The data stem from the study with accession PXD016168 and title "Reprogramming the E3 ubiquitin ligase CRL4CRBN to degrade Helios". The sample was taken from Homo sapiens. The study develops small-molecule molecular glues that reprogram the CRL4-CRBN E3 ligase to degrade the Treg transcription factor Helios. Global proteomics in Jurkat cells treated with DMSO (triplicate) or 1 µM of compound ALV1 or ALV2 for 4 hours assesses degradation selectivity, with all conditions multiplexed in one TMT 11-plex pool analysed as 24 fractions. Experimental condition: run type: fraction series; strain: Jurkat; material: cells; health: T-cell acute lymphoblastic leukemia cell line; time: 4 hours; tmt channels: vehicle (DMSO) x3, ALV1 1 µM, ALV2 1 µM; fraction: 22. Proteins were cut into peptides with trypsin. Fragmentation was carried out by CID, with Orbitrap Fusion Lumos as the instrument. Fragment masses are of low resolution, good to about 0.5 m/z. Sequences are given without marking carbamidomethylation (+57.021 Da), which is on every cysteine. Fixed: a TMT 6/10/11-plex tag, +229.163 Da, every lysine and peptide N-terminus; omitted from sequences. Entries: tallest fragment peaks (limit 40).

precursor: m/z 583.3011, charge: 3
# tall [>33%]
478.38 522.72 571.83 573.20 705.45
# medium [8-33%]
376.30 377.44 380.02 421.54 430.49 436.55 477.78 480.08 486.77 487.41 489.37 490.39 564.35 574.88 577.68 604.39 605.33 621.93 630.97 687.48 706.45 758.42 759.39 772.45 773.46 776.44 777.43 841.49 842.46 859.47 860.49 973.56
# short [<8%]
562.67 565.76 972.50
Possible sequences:
* MYTFSLATDLNSR: near certain, 99%
Mods: only the fixed ones; Calculated mass: 1746.8814 Da; Share of listed intensity explained: 42%; Bonds covered: 8 of 12; Source protein: Ubiquitin-associated and SH3 domain-containing protein A (UBASH3A, P57075); Location: 350-362; Measured neutral mass: 1746.881 Da; Order not shown by the fragments: M1-T3, N11-R13
Fragment ions:
* 376.30 = y3
* 486.77 = b6^2
* 489.37 = y4
* 522.72 = b7^2
* 562.67 = y10^2
* 573.20 = b8^2
* 577.68 = precursor-18^3
* 604.39 = y5
* 605.33 = y5 iso1
* 705.45 = y6
* 772.45 = b4
* 776.44 = y7
* 841.49 = b5-18
* 859.47 = b5
* 972.50 = b6